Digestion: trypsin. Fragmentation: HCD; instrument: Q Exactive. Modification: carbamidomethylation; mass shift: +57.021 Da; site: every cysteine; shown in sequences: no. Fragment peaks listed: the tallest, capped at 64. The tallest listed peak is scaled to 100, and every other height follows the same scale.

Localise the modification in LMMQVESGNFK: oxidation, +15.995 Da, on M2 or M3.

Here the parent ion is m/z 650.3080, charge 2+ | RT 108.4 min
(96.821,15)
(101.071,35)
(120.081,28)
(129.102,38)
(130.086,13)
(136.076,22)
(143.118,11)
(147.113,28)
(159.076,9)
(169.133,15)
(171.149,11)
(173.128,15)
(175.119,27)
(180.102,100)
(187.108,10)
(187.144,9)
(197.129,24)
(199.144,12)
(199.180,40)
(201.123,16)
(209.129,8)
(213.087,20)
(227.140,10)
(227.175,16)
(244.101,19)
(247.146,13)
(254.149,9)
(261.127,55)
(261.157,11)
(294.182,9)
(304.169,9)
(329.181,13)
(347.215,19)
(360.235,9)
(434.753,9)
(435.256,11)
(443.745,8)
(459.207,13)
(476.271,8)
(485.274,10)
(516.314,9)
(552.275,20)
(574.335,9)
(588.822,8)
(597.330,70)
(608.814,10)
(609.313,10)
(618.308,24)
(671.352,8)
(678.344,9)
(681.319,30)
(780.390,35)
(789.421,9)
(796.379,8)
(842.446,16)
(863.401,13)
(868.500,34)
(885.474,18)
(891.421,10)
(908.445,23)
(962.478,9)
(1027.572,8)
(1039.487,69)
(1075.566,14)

Evidence: b2+ at 261.127 and y9+ at 1039.487. Fits M2. Does not fit M3. The modification resides on M2; written in full, LM[Oxidation]MQVESGNFK.

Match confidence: 99%
Interpreted peaks: 101.071 Imm-Q, 120.081 Imm-F, 129.102 y1-H2O+, 130.086 y1-NH3+, 147.113 y1+, 197.129 b2-CH4SO+, 261.127 b2+, 294.182 y2+, 552.275 y5+, 618.308 parent-CH4SO++, 681.319 y6+, 780.390 y7+, 891.421 y8-NH3+, 908.445 y8+, 1039.487 y9+